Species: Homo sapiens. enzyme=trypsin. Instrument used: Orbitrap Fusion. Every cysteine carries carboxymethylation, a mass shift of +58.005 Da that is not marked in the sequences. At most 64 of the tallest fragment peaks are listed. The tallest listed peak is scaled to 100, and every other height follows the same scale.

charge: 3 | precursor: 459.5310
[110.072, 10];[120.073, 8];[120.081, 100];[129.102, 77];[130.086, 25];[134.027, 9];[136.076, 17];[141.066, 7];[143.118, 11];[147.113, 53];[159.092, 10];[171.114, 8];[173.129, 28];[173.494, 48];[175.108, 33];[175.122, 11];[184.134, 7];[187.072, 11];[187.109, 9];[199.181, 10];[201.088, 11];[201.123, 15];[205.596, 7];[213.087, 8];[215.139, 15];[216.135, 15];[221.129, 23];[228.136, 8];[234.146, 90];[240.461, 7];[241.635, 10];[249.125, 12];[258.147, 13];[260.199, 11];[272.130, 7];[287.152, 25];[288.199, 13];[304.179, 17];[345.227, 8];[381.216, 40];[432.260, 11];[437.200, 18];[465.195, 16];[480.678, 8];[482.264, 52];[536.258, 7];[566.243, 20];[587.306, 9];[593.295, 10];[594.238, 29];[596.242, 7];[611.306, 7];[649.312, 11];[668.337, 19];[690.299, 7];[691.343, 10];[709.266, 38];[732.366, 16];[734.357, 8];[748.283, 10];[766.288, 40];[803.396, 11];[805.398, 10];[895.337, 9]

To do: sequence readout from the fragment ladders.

A precursor at m/z 459.5310 with charge 3+ means a neutral mass of 1375.571 Da.

y series read C-terminus first; origin at water plus a proton (19.018):
y1 147.113: +128.095 = K
y2 234.146: +87.033 = S
y3 381.216: +147.070 = F
y4 482.264: +101.048 = T
y5 611.306: +129.042 = E
MH+ exceeds the last y ion by 765.27, corresponding to residues left unassigned

Starting from a proton (1.007), the b series reads from the N-terminus:
b2 304.179: +303.172 = a gap (could be F + R, in either order)
b3 465.195: +161.016 = C(+58.01)
b4 594.238: +129.043 = E
b5 709.266: +115.028 = D
b6 766.288: +57.022 = G
b7 895.337: +129.049 = E

Combined: (303.172 Da)CEDGETFSK. These steps give only the mass of each gap.

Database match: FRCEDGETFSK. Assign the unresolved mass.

The gap of 303.172 is FR, calculated 303.170.
Whole peptide: calculated 1375.571 Da, measured 1375.571.

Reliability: secure
Annotated peaks:
mz,ion
147.113,y1
234.146,y2
381.216,y3
482.264,y4
241.635,y4^2+
611.306,y5
304.179,b2
465.195,b3
594.238,b4
709.266,b5
766.288,b6
895.337,b7
129.102,y1-H2O
130.086,y1-NH3
216.135,y2-H2O
593.295,y5-H2O
287.152,b2-NH3
748.283,b6-H2O
437.200,a3
566.243,a4
187.072,GE internal
221.129,TF-CO internal
249.125,TF internal
120.081,immonium F